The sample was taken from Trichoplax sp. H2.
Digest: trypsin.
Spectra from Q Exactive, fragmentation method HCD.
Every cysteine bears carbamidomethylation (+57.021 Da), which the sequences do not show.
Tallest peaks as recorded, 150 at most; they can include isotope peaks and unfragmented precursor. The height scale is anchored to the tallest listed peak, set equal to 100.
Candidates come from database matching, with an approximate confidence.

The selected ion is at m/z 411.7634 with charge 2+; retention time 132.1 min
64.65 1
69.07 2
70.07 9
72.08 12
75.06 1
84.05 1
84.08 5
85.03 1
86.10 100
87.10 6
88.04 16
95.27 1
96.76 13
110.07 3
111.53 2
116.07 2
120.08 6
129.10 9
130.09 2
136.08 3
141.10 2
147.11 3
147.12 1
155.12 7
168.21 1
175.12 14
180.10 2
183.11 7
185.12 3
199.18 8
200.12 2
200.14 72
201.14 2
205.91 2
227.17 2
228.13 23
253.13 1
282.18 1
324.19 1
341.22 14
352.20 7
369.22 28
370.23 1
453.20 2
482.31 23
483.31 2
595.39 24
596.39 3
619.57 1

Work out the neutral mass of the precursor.
821.512 Da, where the mass equals 2 times (m/z − 1.00728).

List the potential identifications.
#1 NLIIPPR | very likely, 95%

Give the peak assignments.
y1: 175.12
y3: 369.22
y4: 482.31
y5: 595.39
b2: 228.13
b3: 341.22
y3-NH3: 352.20
b3-NH3: 324.19
a2: 200.14
LI-CO internal: 199.18
LI internal: 227.17
Imm-P: 70.07
Imm-L/I: 86.10
Imm-L/I isotope: 87.10
a2 isotope: 201.14
y3 isotope: 370.23
y4 isotope: 483.31
y5 isotope: 596.39

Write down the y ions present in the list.
y1, y3, y4 and y5.

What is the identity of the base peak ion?
The signal at m/z 86.10 corresponds to Imm-L/I, namely the immonium ion of leucine or isoleucine.

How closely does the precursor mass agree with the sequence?
Compared with the calculated m/z (411.7634), the error amounts to -0.1 ppm.